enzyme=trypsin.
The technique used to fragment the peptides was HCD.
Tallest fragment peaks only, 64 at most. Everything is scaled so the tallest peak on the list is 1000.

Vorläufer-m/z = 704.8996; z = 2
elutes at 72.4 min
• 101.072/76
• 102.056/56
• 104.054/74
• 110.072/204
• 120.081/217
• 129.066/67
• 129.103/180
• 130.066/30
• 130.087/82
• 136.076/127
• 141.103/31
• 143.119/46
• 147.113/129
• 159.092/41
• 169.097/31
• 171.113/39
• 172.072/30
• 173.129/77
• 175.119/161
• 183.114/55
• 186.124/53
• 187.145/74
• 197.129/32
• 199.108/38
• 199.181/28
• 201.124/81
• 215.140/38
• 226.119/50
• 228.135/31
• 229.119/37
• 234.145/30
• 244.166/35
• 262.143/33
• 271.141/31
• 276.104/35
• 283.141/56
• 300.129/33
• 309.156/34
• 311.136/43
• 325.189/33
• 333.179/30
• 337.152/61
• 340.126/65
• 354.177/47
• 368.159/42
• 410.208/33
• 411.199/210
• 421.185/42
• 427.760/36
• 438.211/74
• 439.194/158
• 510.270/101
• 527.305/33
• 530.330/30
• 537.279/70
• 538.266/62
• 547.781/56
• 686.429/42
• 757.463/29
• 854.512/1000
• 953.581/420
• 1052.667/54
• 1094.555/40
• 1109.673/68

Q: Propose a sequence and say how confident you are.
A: GAGNGVVPAGVILER
Estimated probability: 99%
Alternative assignments: none in contention

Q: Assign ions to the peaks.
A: y1 at 175.119, y4 at 530.330, y6 at 686.429, y7 at 757.463, y8 at 854.512, y8^2 at 427.760, y9 at 953.581, y11 at 1109.673, b2 at 129.066, b4 at 300.129, b5-17 at 340.126, b6-18 at 438.211, b6-17 at 439.194, b7-18 at 537.279, b7-17 at 538.266, a2 at 101.072, internal-PA-28 at 141.103, internal-PA at 169.097, internal-GN at 172.072, internal-VP at 197.129, internal-PAG at 226.119, internal-AGV at 228.135, internal-NGV at 271.141, internal-VPAG at 325.189, imm(E) at 102.056